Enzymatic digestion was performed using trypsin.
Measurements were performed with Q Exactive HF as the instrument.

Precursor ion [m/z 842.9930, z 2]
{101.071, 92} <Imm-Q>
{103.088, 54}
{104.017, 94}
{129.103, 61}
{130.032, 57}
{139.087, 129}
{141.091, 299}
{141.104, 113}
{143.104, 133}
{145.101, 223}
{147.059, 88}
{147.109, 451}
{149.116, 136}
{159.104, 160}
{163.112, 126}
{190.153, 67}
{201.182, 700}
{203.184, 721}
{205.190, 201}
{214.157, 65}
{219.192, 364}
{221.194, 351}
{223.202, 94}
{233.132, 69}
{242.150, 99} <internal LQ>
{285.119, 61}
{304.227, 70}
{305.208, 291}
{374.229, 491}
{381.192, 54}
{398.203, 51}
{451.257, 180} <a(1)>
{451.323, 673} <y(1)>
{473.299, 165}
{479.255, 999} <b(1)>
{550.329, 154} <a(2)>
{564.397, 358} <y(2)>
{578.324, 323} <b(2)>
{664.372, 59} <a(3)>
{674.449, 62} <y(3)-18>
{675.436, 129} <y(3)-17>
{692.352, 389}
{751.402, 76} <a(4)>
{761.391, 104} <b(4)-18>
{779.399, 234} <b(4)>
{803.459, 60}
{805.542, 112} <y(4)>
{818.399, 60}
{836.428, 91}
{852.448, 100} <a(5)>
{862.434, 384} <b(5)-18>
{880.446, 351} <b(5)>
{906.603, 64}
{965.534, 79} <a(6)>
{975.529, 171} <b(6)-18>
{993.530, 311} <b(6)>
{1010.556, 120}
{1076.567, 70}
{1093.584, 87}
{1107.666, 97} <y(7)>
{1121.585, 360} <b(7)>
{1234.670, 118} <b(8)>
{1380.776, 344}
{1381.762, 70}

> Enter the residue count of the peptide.
Residues: 9.

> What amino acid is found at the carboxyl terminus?
Lysine, i.e. K.

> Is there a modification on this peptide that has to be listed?
Yes. Present: an iTRAQ 8-plex tag on the N-terminus, propionamide on C1 and an iTRAQ 8-plex tag on K9.

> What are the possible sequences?
* (+304.21)-C(+71.04)VNSTLQIK(+304.21) (prob. 90%)

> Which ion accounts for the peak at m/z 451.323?
m/z: 451.323 | Ion: y(1) | Description: the last residue (K), charge 1+

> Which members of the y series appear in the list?
y1, y2, y4 and y7.